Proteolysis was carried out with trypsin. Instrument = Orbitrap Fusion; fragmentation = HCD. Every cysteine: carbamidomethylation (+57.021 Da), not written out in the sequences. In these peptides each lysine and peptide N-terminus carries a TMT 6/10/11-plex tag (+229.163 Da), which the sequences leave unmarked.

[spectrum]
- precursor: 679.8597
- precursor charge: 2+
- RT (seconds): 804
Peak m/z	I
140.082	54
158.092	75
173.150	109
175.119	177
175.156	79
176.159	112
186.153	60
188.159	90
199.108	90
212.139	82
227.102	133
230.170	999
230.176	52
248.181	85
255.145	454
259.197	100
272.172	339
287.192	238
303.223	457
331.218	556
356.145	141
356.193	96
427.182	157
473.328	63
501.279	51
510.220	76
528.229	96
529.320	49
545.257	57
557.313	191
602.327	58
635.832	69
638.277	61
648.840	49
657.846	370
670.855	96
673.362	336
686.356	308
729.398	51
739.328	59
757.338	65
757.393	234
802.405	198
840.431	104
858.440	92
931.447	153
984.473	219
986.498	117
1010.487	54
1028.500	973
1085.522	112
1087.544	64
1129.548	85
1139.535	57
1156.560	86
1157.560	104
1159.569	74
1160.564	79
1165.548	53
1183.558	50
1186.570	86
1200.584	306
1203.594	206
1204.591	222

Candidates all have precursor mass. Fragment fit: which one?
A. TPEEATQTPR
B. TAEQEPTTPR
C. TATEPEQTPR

Selected: A, TPEEATQTPR. Matches (b and y ions) = 15 for A, 6 for B and 9 for C.

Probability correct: 0.99
Peak labels: 230.17 = whole tag | 1028.50 = y9 | 331.22 = b1 | 303.22 = a1 | 255.15 = y2-NH3 | 272.17 = y2 | 673.36 = y6 | 686.36 = b4 | 757.39 = b5 | 802.41 = y7 | 557.31 = b3 | 175.12 = y1 | 427.18 = int(PEEA) | 931.45 = y8 | 356.15 = int(PEE) | 227.10 = int(PE) | 986.50 = b7 | 840.43 = b6-H2O | 670.86 = prec-H2O^2+ | 356.19 = y3-NH3 | 528.23 = int(PEEAT) | 858.44 = b6 | 199.11 = int(TP) | 158.09 = y1-NH3 | 1087.54 = b8 | 602.33 = y5 | 1010.49 = y9-H2O | 729.40 = a5 | 501.28 = y4 | 529.32 = a3